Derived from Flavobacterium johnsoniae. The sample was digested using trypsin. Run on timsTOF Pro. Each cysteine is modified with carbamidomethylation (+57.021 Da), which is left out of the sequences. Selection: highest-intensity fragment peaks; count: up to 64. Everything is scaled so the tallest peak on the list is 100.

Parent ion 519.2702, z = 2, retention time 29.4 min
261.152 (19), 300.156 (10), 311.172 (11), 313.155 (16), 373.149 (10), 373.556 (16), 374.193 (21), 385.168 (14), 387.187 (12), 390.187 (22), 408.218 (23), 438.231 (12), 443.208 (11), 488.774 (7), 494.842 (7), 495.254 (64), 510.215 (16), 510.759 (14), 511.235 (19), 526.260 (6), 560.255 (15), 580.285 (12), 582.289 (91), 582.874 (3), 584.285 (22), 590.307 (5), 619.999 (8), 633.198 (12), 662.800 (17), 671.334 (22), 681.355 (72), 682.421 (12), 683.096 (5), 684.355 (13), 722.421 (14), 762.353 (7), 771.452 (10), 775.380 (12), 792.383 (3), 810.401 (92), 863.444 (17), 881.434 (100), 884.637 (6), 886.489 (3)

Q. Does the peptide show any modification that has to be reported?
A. No, none to report.

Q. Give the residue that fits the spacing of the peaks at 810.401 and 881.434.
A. The gap is 71.033, which matches alanine (A), residue mass 71.037.

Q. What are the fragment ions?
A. 261.15 [y3+], 300.16 [int(VAE)], 387.19 [int(AEVS)], 408.22 [y4+], 438.23 [b5-H2O+], 495.25 [y5+], 510.76 [prec-NH3++], 582.29 [y6+], 681.36 [y7+], 792.38 [y8-H2O+], 810.40 [y8+], 881.43 [y9+]

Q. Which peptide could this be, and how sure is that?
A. GVAEVSSFGGK [almost certain, 99%]

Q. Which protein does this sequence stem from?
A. Cobalt-zinc-cadmium resistance protein CzcA (SAMN05444388_1253, A0A1M6Y2J2), residues 177 to 187.

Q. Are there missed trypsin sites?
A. None were missed.

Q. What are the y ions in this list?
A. y3, y4, y5, y6, y7, y8 and y9.

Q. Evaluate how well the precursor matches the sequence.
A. Using the theoretical m/z of 519.2667, one obtains an error of +6.7 ppm.